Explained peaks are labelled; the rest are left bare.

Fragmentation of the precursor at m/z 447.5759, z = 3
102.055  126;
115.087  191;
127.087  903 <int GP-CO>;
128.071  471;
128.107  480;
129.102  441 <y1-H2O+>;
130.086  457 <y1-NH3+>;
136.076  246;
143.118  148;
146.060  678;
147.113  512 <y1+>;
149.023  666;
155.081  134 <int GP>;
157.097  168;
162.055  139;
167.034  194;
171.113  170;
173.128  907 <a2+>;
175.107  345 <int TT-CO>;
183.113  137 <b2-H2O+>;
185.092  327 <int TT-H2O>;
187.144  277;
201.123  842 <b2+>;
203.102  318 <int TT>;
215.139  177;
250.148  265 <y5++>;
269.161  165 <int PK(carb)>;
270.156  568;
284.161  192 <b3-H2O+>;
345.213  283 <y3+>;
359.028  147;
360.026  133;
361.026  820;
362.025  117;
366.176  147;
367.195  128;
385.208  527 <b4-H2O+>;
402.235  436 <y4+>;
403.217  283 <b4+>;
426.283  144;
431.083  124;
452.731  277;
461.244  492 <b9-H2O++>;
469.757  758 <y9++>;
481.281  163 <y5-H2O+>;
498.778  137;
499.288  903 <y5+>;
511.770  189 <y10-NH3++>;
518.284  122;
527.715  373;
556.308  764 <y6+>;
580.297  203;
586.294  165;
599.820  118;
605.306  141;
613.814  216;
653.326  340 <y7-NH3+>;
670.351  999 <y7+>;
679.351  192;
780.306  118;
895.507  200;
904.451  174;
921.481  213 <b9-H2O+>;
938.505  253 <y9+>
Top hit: VTTTPK(carb)NGPGPTK (0.90)
Modified residues: carbamylation on K6
Elemental formula: C57H97N17O20
Monoisotopic mass: 1339.7096 Da
Error: -2.8 ppm
Share of listed intensity explained: 59%
Protein: Fibronectin (FN1, P02751)
Taxon: Homo sapiens
Precursor neutral mass: 1339.706 Da

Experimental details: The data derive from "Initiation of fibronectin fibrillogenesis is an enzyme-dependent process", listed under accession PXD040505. Organism(s): Homo sapiens. The digesting enzyme was trypsin. Fragmentation = HCD.